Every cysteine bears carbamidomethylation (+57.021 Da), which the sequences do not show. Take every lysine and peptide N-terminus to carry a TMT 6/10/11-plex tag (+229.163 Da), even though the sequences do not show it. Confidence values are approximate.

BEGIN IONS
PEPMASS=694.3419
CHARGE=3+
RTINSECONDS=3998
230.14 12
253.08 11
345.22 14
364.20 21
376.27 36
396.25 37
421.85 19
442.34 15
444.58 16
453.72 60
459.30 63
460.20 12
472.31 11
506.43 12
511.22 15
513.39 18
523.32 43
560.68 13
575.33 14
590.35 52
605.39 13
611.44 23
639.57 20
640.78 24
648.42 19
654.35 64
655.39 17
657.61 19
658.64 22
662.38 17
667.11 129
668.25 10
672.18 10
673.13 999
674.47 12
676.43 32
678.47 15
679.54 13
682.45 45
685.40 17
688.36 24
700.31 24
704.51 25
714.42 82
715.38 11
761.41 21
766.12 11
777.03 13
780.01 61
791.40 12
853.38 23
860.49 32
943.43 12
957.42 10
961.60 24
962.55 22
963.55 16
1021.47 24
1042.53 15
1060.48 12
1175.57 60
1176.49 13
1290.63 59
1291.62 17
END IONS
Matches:
* DVMEGVTVDDHMM[Oxidation]K (very high)
Chemical formula: C81[13C]8H147N19[15N]2O29S3 | Theoretical neutral mass: 2080.0045 Da | Error: -0.3 ppm | Share of listed intensity explained: 28% | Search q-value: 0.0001 | From protein: DBIRD complex subunit ZNF326 (ZNF326, Q5BKZ1) | Protein's organism: Homo sapiens
Fragment ions: {"714.42": "b11 2+", "654.35": "y3", "780.01": "b12 2+", "453.72": "y5 2+", "1175.57": "b9", "1290.63": "b10", "523.32": "y2", "396.25": "y4 2+", "376.27": "y1", "860.49": "b6", "676.43": "a4", "1021.47": "y6", "961.60": "b7", "688.36": "precursor-H2O 3+", "611.44": "y8 2+", "853.38": "b13 2+", "761.41": "b5", "1291.62": "b10 isotope", "655.39": "y3 isotope", "1176.49": "b9 isotope"}

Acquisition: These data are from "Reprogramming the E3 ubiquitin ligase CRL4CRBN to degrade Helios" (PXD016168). Organism: Homo sapiens. Sample details: run type: fraction series; strain: Jurkat; material: cells; health: T-cell acute lymphoblastic leukemia cell line; time: 4 hours; tmt channels: vehicle (DMSO) x3, ALV1 1 µM, ALV2 1 µM; fraction: 3. The peptides result from digestion with trypsin. These are CID spectra acquired on Orbitrap Fusion Lumos. MS2 resolution: low (0.5 m/z tolerance).